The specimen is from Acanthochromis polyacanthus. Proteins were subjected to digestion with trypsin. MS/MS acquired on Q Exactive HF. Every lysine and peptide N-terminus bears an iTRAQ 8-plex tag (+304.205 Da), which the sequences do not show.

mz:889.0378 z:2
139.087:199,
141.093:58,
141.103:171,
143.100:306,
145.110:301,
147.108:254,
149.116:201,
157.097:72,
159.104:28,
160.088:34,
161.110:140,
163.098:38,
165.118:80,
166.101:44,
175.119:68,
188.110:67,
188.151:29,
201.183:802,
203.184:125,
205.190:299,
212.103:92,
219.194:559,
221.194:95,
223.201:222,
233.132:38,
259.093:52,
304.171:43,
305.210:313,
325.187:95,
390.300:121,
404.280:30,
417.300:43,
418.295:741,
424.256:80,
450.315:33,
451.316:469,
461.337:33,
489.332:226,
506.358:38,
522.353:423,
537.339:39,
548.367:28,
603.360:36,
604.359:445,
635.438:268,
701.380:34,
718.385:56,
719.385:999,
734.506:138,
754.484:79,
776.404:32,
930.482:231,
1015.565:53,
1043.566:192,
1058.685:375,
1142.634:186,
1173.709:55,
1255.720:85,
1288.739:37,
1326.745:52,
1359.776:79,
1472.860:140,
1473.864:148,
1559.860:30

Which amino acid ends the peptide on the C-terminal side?
That is lysine (K).

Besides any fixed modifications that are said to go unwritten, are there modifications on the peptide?
No, there is none to report.

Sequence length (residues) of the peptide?
11 residues in total.

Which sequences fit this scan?
LADDPNIVIAK
Estimated confidence: 0.99

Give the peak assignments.
y1 at 451.316; y2 at 522.353; y3 at 635.438; y4 at 734.506; y7 at 1058.685; y8 at 1173.709; y9 at 1288.739; y10 at 1359.776; b1 at 418.295; b2 at 489.332; b3 at 604.359; b4 at 719.385; b6 at 930.482; b7 at 1043.566; b8 at 1142.634; b9 at 1255.720; b10 at 1326.745; b4-H2O at 701.380; a1 at 390.300; a2 at 461.337; a7 at 1015.565; internal PN at 212.103; internal PNI at 325.187; internal PNIV at 424.256; internal PNIVI at 537.339; cleaved tag at 305.210

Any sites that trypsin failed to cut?
None.

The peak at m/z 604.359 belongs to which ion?
m/z 604.359 is identified as b3, representing the first 3 residues (LAD), charge 1+.

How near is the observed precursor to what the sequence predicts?
+0.2 ppm, based on a calculated m/z of 889.0376.

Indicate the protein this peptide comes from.
Protein disulfide-isomerase (A0A3Q1H9U4), residues 404 to 414.